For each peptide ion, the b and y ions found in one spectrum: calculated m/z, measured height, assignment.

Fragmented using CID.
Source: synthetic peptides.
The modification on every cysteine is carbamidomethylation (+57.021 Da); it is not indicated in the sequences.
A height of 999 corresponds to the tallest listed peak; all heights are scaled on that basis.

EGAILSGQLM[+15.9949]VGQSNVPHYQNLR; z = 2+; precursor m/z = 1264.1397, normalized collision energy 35
(530.305 40) (y4); (693.368 60) (y5)
(756.389 10) (b8); (830.427 30) (y6)
(869.473 30) (b9); (886.449 10) (y15++)
(927.480 999) (y7); (999.491 10) (b19++)
(1016.508 20) (b10); (1022.505 60) (y18++)
(1026.548 80) (y8); (1079.047 30) (y19++)
(1115.577 40) (b11); (1135.589 20) (y20++)
(1140.591 60) (y9); (1171.108 20) (y21++)
(1172.598 10) (b12); (1199.618 60) (y22++)
(1227.623 100) (y10); (1300.657 10) (b13)
(1355.682 30) (y11); (1412.703 200) (y12)
(1501.732 20) (b15); (1511.771 60) (y13)
(1600.800 130) (b16); (1658.807 60) (y14)
(1771.891 30) (y15); (1834.912 20) (b18)
(1956.971 10) (y17); (1997.975 20) (b19)

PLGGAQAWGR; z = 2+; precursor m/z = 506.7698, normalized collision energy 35
(211.144 130) (b2); (232.140 50) (y2)
(268.166 30) (b3); (325.187 20) (b4)
(396.224 60) (b5); (418.220 80) (y3)
(458.243 60) (y9++); (489.257 140) (y4)
(524.283 30) (b6); (595.320 40) (b7)
(617.315 130) (y5); (688.353 50) (y6)
(745.374 80) (y7); (781.399 30) (b8)
(802.395 999) (y8); (915.480 110) (y9)

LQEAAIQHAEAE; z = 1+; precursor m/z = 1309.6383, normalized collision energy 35
(513.267 20) (b5); (556.236 170) (y5)
(626.351 30) (b6); (684.295 70) (y6)
(754.409 50) (b7); (797.379 90) (y7)
(868.416 80) (y8); (891.468 380) (b8)
(939.453 140) (y9); (962.505 609) (b9)
(1068.496 90) (y10); (1091.548 769) (b10)
(1162.585 999) (b11)

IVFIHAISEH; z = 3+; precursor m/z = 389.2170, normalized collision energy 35
(186.579 20) (y3++); (213.160 140) (b2)
(305.689 10) (b5++); (347.169 70) (y6++)
(372.151 40) (y3); (397.750 10) (b7++)
(403.711 30) (y7++); (477.246 999) (y8++)
(526.780 190) (y9++); (556.273 20) (y5)
(693.331 10) (y6)

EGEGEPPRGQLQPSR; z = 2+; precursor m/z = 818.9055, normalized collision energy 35
(359.204 50) (y3); (471.267 20) (y8++)
(568.320 999) (y10++); (600.346 20) (y5)
(661.352 240) (y12++); (725.873 20) (y13++)
(754.384 390) (y14++); (785.426 90) (y7)
(852.385 20) (b8); (1150.549 30) (b11)
(1278.607 90) (b12); (1462.692 30) (b14)

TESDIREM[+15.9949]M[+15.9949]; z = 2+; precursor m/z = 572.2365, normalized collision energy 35
(166.053 20) (y1); (231.098 360) (b2)
(313.089 60) (y2); (318.130 50) (b3)
(433.157 100) (b4); (442.131 50) (y3)
(457.191 240) (y7++); (489.713 20) (b8++)
(521.713 40) (y8++); (546.241 110) (b5)
(598.232 350) (y4); (702.342 110) (b6)
(711.316 190) (y5); (826.343 150) (y6)
(831.384 90) (b7); (913.375 999) (y7)
(978.420 160) (b8)

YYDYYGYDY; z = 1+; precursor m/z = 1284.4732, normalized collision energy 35
(442.161 200) (b3); (460.171 10) (y3)
(517.193 20) (y4); (605.224 240) (b4)
(680.256 300) (y5); (768.288 480) (b5)
(825.309 509) (b6); (843.320 160) (y6)
(958.346 80) (y7); (988.372 999) (b7)
(1103.399 809) (b8); (1121.410 30) (y8)